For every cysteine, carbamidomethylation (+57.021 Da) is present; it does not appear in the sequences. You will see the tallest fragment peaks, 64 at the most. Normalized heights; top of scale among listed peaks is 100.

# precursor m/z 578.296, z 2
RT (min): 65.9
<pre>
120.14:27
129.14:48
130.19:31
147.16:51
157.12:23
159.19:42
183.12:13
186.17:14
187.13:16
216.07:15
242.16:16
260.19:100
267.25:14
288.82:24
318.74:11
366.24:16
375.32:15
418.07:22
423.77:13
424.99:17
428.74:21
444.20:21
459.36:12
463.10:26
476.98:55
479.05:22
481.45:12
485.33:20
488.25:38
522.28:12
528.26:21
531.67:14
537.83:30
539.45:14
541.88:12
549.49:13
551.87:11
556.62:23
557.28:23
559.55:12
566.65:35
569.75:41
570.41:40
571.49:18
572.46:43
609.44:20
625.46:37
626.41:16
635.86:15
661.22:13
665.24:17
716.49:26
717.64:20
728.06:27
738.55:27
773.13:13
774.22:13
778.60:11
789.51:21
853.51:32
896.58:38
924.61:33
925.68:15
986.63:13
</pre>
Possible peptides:
* [+43.0058]-GMGELHLDIK	85%
* something else	15%
Elemental formula: C49H82N14O16S; Calculated mass: 1154.5754 Da; Explained intensity: 34%; Protein: Elongation factor G (fusA, A9W4P8); Protein's organism: Methylorubrum extorquens; Residues the ladder does not order: G1-M2, G3-E4
Peak identities:
m/z 129.14: y1-18
m/z 147.16: y1
m/z 242.16: y2-18
m/z 260.19: y2
m/z 375.32: y3
m/z 418.07: b4
m/z 463.10: y8^2
m/z 488.25: y4
m/z 569.75: precursor-18^2
m/z 625.46: y5
m/z 626.41: y5 13C
m/z 738.55: y6
m/z 896.58: b8
m/z 924.61: y8
m/z 925.68: y8 13C

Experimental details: Sample source (organism): Methylorubrum extorquens PA1. Experimental condition: strain: PA1; material: bacterial cells; setting: in planta (Arabidopsis thaliana phyllosphere). Proteolysis was carried out with trypsin. For these measurements the instrument was Orbitrap Fusion and fragmentation was done by HCD. Fragment tolerance: 0.5 m/z.